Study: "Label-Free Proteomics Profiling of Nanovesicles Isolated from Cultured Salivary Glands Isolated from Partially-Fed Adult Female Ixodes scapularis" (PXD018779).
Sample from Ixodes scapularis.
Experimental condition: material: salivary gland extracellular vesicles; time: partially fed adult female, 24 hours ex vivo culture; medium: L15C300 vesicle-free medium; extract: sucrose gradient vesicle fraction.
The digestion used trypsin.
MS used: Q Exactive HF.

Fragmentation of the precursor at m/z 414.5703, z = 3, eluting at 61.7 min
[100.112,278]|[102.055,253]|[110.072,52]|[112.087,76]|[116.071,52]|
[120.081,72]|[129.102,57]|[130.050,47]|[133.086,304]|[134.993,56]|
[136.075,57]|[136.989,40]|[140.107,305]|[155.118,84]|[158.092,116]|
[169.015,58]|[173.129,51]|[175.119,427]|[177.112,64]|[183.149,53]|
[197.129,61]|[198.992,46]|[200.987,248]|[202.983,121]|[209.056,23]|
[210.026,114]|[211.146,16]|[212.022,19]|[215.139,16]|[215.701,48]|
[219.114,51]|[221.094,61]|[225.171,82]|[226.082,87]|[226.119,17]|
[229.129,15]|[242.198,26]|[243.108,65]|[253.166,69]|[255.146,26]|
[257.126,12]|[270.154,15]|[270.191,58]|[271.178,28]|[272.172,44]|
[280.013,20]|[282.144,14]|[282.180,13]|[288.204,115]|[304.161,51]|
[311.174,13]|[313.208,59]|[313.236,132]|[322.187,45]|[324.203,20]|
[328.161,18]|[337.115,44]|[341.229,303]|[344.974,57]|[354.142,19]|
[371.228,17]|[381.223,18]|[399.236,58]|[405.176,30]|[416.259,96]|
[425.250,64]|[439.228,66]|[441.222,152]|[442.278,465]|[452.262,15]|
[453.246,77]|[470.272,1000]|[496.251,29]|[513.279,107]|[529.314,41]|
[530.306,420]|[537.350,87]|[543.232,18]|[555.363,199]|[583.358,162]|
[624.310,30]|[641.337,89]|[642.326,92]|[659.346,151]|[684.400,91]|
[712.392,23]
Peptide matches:
  RLAELENQLR [99%]
Calculated monoisotopic mass: 1240.6888 Da | Explained intensity: 56% | Cleavages seen: 8 of 9 | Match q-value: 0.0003 | Order not shown by the fragments: R1-L2
Peak assignments: {"imm(E)": 102.055, "imm(R-NH3)": 112.087, "y1-NH3": 158.092, "y1": 175.119, "a2": 242.198, "int. NQ": 243.108, "b2-NH3": 253.166, "b2": 270.191, "y2-NH3": 271.178, "y2": 288.204, "a3": 313.236, "b3-NH3": 324.203, "b3": 341.229, "y3-NH3": 399.236, "y3": 416.259, "a4": 442.278, "b4-H2O": 452.262, "b4-NH3": 453.246, "b4": 470.272, "y4-NH3": 513.279, "y4": 530.306, "a5": 555.363, "b5": 583.358, "y5-H2O": 641.337, "y5-NH3": 642.326, "y5": 659.346, "a6": 684.400, "b6": 712.392}